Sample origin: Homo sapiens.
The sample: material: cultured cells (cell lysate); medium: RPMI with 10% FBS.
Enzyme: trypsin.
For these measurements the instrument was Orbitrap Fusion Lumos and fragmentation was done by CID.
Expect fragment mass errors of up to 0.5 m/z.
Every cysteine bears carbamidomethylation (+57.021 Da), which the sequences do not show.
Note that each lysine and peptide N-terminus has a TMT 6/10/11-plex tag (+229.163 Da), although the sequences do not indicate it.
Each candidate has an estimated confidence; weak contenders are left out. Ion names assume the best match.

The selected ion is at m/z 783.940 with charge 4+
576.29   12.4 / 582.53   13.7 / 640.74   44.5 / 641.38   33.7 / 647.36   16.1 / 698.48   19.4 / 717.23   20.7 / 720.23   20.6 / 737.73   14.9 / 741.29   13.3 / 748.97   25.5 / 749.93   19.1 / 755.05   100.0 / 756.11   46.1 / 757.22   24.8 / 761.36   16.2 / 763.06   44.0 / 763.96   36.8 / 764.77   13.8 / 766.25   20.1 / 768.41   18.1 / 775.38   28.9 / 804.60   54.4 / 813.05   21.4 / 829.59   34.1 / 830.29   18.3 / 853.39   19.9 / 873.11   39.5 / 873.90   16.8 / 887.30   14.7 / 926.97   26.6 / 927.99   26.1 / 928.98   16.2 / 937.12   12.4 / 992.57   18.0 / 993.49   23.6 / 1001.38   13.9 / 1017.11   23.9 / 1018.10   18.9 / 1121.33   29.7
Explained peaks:
576.29,y3
647.36,y4
698.48,y8^2+
804.60,y10^2+
873.11,y11^2+
582.53,y11^3+
937.12,y12^2+
1017.11,y13^2+
887.30,b6
1001.38,b7
813.05,b12^2+
926.97,b14^2+
829.59,b17^3+
853.39,b18^3+
Peptide matches: {"GLNELMNVCQHVLDKFEASIK": "99%"}
Modified residues: only the fixed ones
Theoretical neutral mass: 3131.7080 Da
Matched intensity: 31%
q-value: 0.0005
Protein match: DNA-directed RNA polymerases I and III subunit RPAC2 (POLR1D, P0DPB6)
Protein positions: 99-119
Measured neutral mass: 3131.731 Da